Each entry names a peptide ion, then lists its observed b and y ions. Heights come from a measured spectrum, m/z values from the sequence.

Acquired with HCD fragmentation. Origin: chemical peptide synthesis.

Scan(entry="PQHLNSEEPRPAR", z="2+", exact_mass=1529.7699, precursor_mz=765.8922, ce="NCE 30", moz=[175.1190, 226.1186, 343.2088, 363.1775, 476.2616, 596.3627, 653.3365, 725.4053, 806.3792, 935.4218, 1055.5228, 1168.6069, 1188.5756], relInt=[14, 7, 23, 21, 8, 100, 73, 10, 12, 82, 12, 8, 11], annotation=["y1", "b2", "y3", "b3", "b4", "y5", "y11^2", "y6", "b7", "b8", "y9", "y10", "b10"])

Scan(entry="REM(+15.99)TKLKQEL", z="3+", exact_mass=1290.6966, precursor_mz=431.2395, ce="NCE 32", moz=[132.1019, 217.0968, 286.1510, 388.2102, 433.1864, 452.2577, 516.2869, 517.2980, 534.2341, 580.8082, 630.3821, 662.3290, 775.4131], relInt=[100, 9, 49, 33, 25, 39, 35, 40, 40, 25, 19, 28, 34], annotation=["y1", "b3^2", "b2", "b6^2", "b3", "b7^2", "b8^2", "y4", "b4", "b9^2", "y5", "b5", "b6"])

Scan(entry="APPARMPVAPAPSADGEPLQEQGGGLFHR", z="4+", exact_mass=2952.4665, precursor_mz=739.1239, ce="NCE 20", moz=[169.0972, 175.1190, 266.1499, 312.1779, 337.1870, 343.6903, 361.1943, 372.2010, 410.7285, 436.2303, 446.2471, 459.2463, 493.2881, 494.7735, 500.7516, 530.2921, 564.7809, 578.8184, 622.3344, 624.3286, 629.3518, 632.3063, 655.9853, 657.8530, 669.8493, 686.3733, 688.3362, 712.0153, 715.3665, 721.3814, 734.3706, 743.3947, 762.8813, 777.3890, 808.3985, 820.4498, 821.0692, 855.9133, 856.9249, 871.4533, 873.1028, 891.4869, 896.7819, 899.4294, 929.1328, 947.9557, 961.4837, 977.4962, 983.4743, 988.5397, 1000.4959, 1032.0007, 1059.5768, 1067.5193, 1128.5544, 1338.6913, 1524.7554], relInt=[33, 3, 1, 2, 1, 1, 2, 1, 13, 1, 36, 3, 1, 21, 1, 44, 2, 3, 2, 3, 1, 100, 3, 1, 12, 1, 65, 17, 3, 18, 2, 5, 9, 1, 4, 17, 1, 8, 4, 3, 1, 70, 2, 12, 90, 100, 1, 1, 11, 1, 4, 34, 27, 4, 1, 3, 1], annotation=["b2", "y1", "b3", "y2", "b4", "y6^2", "b7^2", "y7^2", "b8^2", "y8^2", "b9^2", "y3", "b5", "b10^2", "y9^2", "b11^2", "y10^2", "b12^2", "b13^2", "b6", "y5", "y18^3", "y19^3", "b14^2", "y12^2", "y6", "y20^3", "y21^3", "b15^2", "b7", "y13^2", "y7", "y14^2", "y23^3", "b17^2", "b8", "y24^3", "y16^2", "b18^2", "y8", "y25^3", "b9", "y26^3", "y17^2", "y27^3", "y18^2", "y28^3", "b20^2", "y19^2", "b10", "y9", "y20^2", "b11", "y21^2", "y10", "y12", "y14"])

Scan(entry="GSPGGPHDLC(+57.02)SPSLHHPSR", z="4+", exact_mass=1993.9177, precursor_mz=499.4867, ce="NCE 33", moz=[145.0608, 175.1190, 180.1055, 248.6350, 262.1510, 310.8350, 317.1644, 359.2037, 373.7065, 417.2225, 465.7488, 496.2627, 509.2649, 514.9125, 547.2634, 566.2706, 585.2778, 589.2802, 617.6287, 633.3216, 645.8222, 703.3357, 746.4056, 771.8652, 820.3915, 833.4377, 877.4130, 930.4904, 1017.5225], relInt=[20, 12, 1, 26, 2, 2, 21, 100, 4, 7, 38, 65, 26, 9, 11, 16, 56, 29, 69, 29, 12, 15, 6, 7, 2, 7, 3, 15, 4], annotation=["b2", "y1", "y3^2", "y4^2", "y2", "y8^3", "y5^2", "y3", "y6^2", "y7^2", "y8^2", "y4", "y9^2", "y13^3", "y14^3", "y15^3", "y16^3", "y10^2", "y17^3", "y5", "y11^2", "y12^2", "y6", "y13^2", "y14^2", "y7", "y16^2", "y8", "y9"])

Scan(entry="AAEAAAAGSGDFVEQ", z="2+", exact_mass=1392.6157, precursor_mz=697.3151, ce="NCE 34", moz=[143.0815, 147.0764, 272.1241, 276.1190, 343.1612, 414.1983, 485.2354, 556.2725, 1019.4429], relInt=[16, 100, 22, 9, 21, 17, 23, 11, 5], annotation=["b2", "y1", "b3", "y2", "b4", "b5", "b6", "b7", "b12"])

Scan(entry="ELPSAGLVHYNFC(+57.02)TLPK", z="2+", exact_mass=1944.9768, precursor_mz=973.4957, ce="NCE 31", moz=[147.1128, 243.1339, 244.1656, 357.2496, 458.2973, 555.2773, 590.2844, 618.3279, 639.8186, 668.3614, 696.3607, 724.8714, 760.3900, 765.3964, 767.4298, 803.9059, 852.4323, 879.4393, 900.4429, 904.4887, 1042.5027, 1067.5520, 1179.5615, 1181.5950, 1278.6300, 1328.6633, 1391.7140, 1448.7355, 1519.7726, 1606.8046, 1702.8258, 1703.8574], relInt=[12, 9, 100, 7, 3, 5, 6, 5, 3, 7, 2, 6, 6, 7, 2, 3, 66, 11, 2, 6, 18, 4, 35, 2, 13, 3, 3, 11, 3, 5, 8, 13], annotation=["y1", "b2", "y2", "y3", "y4", "b6", "y9^2", "y5", "y10^2", "b7", "y11^2", "y12^2", "y13^2", "y6", "b8", "y14^2", "y15^2", "y7", "b16^2", "b9", "y8", "b10", "y9", "b11", "y10", "b12", "y11", "y12", "y13", "y14", "b15", "y15"])

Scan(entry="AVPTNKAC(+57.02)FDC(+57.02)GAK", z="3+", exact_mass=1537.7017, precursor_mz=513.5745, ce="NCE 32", moz=[147.1128, 171.1128, 218.1499, 275.1714, 435.2020, 528.7337, 550.2290, 585.7552, 636.2790, 684.8054, 697.2974, 857.3281, 928.3652, 1056.4601, 1170.5031], relInt=[30, 37, 14, 11, 33, 20, 12, 34, 84, 100, 18, 37, 56, 6, 12], annotation=["y1", "b2", "y2", "y3", "y4", "y9^2", "y5", "y10^2", "y11^2", "y12^2", "y6", "y7", "y8", "y9", "y10"])

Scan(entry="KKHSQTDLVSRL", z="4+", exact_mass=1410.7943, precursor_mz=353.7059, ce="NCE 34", moz=[129.1022, 132.1019, 257.1972, 288.2030, 305.1770, 355.7008, 375.2350, 394.2561, 413.2143, 469.7563, 474.3035, 609.3467, 825.4213], relInt=[37, 11, 5, 3, 1, 3, 100, 2, 28, 8, 17, 1, 4], annotation=["b2^2", "y1", "b2", "y2", "b5^2", "b6^2", "y3", "b3", "b7^2", "b8^2", "y4", "b5", "b7"])

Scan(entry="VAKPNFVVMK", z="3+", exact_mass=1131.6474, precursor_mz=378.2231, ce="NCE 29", moz=[147.1128, 171.1128, 278.1533, 329.1896, 369.2044, 377.2217, 417.7307, 476.2901, 481.7782, 510.3035, 623.3585, 657.3719, 737.4014, 756.4403, 834.4542], relInt=[39, 4, 32, 2, 2, 26, 33, 17, 9, 2, 11, 19, 10, 2, 100], annotation=["y1", "b2", "y2", "b6^2", "y6^2", "y3", "y7^2", "y4", "y8^2", "b5", "y5", "b6", "y6", "b7", "y7"])